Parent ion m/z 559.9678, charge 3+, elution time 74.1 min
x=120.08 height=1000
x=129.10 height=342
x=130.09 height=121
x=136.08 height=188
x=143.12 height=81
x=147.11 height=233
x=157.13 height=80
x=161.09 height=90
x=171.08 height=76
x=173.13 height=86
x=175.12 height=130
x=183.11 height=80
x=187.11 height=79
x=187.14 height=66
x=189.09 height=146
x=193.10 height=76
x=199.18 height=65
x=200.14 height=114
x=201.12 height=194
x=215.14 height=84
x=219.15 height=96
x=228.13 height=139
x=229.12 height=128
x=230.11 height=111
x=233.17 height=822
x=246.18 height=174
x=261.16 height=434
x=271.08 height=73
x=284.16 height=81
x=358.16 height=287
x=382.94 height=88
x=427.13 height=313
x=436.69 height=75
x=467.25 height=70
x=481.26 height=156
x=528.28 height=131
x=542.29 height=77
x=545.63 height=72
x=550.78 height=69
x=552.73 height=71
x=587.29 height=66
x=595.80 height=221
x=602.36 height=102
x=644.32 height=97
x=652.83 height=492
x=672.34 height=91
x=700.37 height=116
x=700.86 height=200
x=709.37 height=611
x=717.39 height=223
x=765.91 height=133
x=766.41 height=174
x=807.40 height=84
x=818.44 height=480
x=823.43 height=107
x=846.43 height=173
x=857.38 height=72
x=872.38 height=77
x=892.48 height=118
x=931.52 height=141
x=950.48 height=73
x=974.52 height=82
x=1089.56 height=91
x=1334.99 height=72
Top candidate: FLINTDKDNTNGVVK, probability 0.99
PTMs: none
Formula: C73H120N20O25
Mass error: +4.9 ppm
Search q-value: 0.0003
Order taken from the database: D8-G12
Interpreted peaks: 120.08 -> imm. F, 233.17 -> a2, 709.37 -> y13(2+), 652.83 -> y12(2+), 261.16 -> b2, 129.10 -> y1-18, 147.11 -> y1, 595.80 -> y11(2+), 700.86 -> y13-17(2+), 766.41 -> y14(2+)+i, 246.18 -> y2, 846.43 -> y8, 228.13 -> int. IN, 765.91 -> y14(2+), 130.09 -> y1-17, 700.37 -> y13-18(2+), 200.14 -> int. IN-28, 644.32 -> y12-17(2+), 1089.56 -> y10, 173.13 -> y3(2+), 974.52 -> y9, 587.29 -> y11-17(2+)

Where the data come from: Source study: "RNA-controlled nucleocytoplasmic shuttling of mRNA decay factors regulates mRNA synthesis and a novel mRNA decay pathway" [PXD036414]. The specimen is from Saccharomyces cerevisiae. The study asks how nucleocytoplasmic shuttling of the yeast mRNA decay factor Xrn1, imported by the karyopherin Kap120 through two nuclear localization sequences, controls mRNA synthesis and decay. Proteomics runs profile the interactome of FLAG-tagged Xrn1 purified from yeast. Conditions of this sample: treatment: anti-FLAG pull-down (bait Xrn1-FLAG); extract: SDS-PAGE in-gel tryptic digest. For digestion, trypsin was used. Mass spectrometer: Q Exactive. Fragmentation method: HCD.